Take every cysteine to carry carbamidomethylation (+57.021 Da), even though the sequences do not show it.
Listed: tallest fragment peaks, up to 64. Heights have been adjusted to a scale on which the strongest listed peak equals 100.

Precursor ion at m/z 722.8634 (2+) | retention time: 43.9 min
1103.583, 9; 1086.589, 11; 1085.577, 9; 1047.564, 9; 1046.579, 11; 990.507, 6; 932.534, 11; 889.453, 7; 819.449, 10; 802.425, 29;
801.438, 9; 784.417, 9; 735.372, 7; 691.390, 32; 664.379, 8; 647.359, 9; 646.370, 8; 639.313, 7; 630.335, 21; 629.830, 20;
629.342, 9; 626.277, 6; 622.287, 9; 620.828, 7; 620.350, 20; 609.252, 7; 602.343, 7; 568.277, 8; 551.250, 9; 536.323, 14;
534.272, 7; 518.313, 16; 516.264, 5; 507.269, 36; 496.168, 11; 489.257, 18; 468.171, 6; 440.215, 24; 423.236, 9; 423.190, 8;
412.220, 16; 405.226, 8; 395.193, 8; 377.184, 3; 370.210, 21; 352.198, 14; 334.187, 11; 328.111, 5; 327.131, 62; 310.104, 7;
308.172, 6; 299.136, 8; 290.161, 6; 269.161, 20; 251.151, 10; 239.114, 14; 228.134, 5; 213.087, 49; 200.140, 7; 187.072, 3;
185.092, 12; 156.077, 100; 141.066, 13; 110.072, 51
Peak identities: imm H 110.07 | y1 156.08 | internal DP-CO 185.09 | b2 187.07 | internal NL-CO 200.14 | internal DP 213.09 | internal NL 228.13 | internal HT 239.11 | y2-H2O 251.15 | y2 269.16 | internal PDN 327.13 | y3-H2O 352.20 | y3 370.21 | internal ALHT 423.24 | internal PDNL 440.22 | y4-H2O 489.26 | b5-NH3 496.17 | y4 507.27 | internal PDNLQ 568.28 | y5-H2O 602.34 | b6-NH3 609.25 | y5 620.35 | y11-H2O(2+) 620.83 | b6 626.28 | y11(2+) 629.83 | y11(2+)+i 630.34 | internal PDNLQA 639.31 | y6 691.39 | y7-H2O 801.44 | y7-NH3 802.43 | y7 819.45 | y8 932.53 | y9 1046.58
Plausible peptides:
1. ADPDNLQALHTLH [confident, 99%]
Modifications: none
Protein's organism: Homo sapiens

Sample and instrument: The sample was taken from Homo sapiens. The peptide ions were fragmented by HCD.